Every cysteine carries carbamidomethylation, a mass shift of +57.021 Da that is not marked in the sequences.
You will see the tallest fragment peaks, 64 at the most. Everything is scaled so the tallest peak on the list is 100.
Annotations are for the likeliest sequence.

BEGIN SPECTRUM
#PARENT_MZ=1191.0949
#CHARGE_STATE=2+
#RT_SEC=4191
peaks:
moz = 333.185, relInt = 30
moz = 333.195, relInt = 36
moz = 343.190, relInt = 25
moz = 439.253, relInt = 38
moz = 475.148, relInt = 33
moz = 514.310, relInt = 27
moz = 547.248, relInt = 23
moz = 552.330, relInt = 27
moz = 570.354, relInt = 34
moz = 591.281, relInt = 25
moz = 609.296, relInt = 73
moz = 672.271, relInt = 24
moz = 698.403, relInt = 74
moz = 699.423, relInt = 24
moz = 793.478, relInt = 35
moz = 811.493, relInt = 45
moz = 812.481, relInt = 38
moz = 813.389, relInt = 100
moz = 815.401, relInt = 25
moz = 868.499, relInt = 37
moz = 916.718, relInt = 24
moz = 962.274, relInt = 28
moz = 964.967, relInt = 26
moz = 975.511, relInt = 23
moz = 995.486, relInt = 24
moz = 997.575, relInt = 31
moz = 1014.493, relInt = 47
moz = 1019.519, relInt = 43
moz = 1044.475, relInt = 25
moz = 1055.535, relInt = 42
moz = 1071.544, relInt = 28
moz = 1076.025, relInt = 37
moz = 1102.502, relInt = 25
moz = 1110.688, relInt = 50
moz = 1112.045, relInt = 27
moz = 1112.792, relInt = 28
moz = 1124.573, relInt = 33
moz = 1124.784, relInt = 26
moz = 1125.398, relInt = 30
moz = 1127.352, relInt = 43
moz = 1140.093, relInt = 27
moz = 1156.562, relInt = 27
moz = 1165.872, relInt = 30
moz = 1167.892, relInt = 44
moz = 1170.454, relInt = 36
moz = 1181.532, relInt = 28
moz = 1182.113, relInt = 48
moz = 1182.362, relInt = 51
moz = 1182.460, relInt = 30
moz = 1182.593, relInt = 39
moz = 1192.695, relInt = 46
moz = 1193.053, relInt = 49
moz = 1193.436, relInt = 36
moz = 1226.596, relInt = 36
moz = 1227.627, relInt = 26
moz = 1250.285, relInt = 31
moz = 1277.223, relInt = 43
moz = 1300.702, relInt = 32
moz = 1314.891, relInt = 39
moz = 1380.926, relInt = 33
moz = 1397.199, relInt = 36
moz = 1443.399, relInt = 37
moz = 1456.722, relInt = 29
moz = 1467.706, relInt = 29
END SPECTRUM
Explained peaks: 333.20 [y2]; 609.30 [y4]; 813.39 [y6]; 570.35 [b5]; 698.40 [b6]; 811.49 [b7]; 868.50 [b8]; 591.28 [y4-H2O]; 439.25 [b4-H2O]; 552.33 [b5-H2O]; 793.48 [b7-H2O]; 1182.11 [precursor-H2O²⁺]; 1182.59 [precursor-NH3²⁺]
Peptide call: EIITLQLGQCGNQIGFEFWK
Est. probability: 0.90
Close rivals: nothing close
Molecular formula: C109H165N27O31S; Theoretical neutral mass: 2380.1886 Da; Bonds covered: 7 of 19; Order taken from the database: E1-L5, Q9-I14, G15-F16, E17-F18, W19-K20

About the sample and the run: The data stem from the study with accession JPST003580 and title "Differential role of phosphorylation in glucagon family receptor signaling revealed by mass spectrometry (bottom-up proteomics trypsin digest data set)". Sample origin: Homo sapiens. Conditions of this sample: strain: FreeStyle 293-F; material: cells; treatment: vehicle (DMSO); time: 10 min. The proteins were cleaved with trypsin.